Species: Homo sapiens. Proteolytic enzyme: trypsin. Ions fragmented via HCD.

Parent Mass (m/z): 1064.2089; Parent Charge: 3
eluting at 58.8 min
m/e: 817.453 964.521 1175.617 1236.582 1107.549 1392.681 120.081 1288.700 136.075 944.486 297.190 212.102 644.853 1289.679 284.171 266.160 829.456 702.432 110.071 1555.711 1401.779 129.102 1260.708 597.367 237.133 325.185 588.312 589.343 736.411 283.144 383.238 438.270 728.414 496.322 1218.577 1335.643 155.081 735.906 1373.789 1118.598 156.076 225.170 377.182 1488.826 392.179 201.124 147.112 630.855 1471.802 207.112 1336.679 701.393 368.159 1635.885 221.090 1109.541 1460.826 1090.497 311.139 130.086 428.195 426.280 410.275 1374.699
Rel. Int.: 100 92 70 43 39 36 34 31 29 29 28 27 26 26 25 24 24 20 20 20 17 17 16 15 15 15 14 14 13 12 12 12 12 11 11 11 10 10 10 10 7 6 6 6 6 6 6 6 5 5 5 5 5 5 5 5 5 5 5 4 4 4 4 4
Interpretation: RLGVYIDFPGGILSFYGVEYDTMTLVHK
How sure: confident, 99%
Modified residues: none
Calculated mass: 3189.6209 Da
Protein: Tripartite motif-containing protein 16 (TRIM16, O95361)
Location: 494-521
Observed mass: 3189.605 Da
Ions assigned: 110.071 (imm. H), 120.081 (imm. F), 129.102 (y1-H2O), 130.086 (y1-NH3), 136.075 (imm. Y), 147.112 (y1), 155.081 (int(PG)), 201.124 (int(LS)), 212.102 (int(PGG)), 221.090 (int(YG)), 237.133 (int(VH)), 266.160 (y2-H2O), 283.144 (int(FY-CO)), 284.171 (y2), 311.139 (int(FY)), 325.185 (int(PGGI)), 368.159 (int(FYG)), 383.238 (y3), 392.179 (int(YID)), 426.280 (b4), 438.270 (int(PGGIL)), 496.322 (y4), 588.312 (b11++), 589.343 (b5), 597.367 (y5), 644.853 (b12++), 701.393 (b13++), 702.432 (b6), 728.414 (y6), 735.906 (b14-H2O++), 736.411 (b14-H2O++ M+1), 817.453 (b7), 829.456 (y7), 944.486 (y8), 964.521 (b8), 1107.549 (y9), 1118.598 (b10), 1175.617 (b11), 1218.577 (y10-H2O), 1236.582 (y10), 1260.708 (a12), 1288.700 (b12), 1335.643 (y11), 1373.789 (a13), 1392.681 (y12), 1401.779 (b13), 1460.826 (a14), 1471.802 (b14-NH3), 1488.826 (b14), 1635.885 (b15)